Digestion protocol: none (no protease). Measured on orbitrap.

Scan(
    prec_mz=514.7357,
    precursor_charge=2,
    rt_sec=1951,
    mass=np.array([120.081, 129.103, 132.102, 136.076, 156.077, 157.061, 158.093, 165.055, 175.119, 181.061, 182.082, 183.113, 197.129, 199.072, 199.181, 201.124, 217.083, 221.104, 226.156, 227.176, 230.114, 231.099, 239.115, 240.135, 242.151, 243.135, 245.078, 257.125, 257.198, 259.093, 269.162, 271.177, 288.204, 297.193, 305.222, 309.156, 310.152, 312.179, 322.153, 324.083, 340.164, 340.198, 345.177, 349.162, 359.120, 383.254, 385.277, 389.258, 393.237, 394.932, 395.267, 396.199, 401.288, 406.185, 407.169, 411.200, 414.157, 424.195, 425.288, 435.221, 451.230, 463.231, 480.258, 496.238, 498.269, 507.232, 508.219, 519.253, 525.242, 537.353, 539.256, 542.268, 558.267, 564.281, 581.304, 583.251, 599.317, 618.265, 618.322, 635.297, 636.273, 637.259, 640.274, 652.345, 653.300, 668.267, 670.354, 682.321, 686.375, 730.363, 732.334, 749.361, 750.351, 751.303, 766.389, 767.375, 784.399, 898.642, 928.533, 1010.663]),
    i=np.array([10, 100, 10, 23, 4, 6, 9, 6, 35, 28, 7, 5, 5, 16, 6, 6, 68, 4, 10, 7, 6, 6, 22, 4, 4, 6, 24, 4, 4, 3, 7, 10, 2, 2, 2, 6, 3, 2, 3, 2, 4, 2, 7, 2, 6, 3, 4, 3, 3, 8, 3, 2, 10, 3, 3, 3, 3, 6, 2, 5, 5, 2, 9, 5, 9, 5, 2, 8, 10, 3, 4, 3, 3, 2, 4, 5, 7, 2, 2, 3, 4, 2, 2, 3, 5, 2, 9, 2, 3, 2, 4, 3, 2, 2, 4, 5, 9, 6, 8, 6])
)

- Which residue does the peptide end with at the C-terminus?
  L/I = leucine or isoleucine.

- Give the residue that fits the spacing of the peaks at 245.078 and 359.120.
  Observed difference: 114.042. Matching residue: asparagine (N). Residue mass: 114.043.

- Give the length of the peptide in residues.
  9 residues in total.

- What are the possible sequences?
  DENATHTQL, confident, 99%

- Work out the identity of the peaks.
  132.10 = y1 | 217.08 = a2 | 242.15 = y2-18 | 243.14 = y2-17 | 245.08 = b2 | 310.15 = int ATH | 322.15 = int THT-18 | 340.16 = int THT | 359.12 = b3 | 411.20 = int ATHT | 424.20 = int NATH | 480.26 = y4-18 | 498.27 = y4 | 581.30 = y5-18 | 599.32 = y5 | 640.27 = a6 | 652.35 = y6-18 | 668.27 = b6 | 670.35 = y6 | 751.30 = b7-18 | 766.39 = y7-18 | 767.38 = y7-17 | 784.40 = y7

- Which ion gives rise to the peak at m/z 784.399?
  The identity of the m/z 784.399 peak is y7: the last 7 residues (NATHTQL), charge 1+.

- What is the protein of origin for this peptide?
  E1A-binding protein p400 (EP400, Q96L91), residues 2452 to 2460.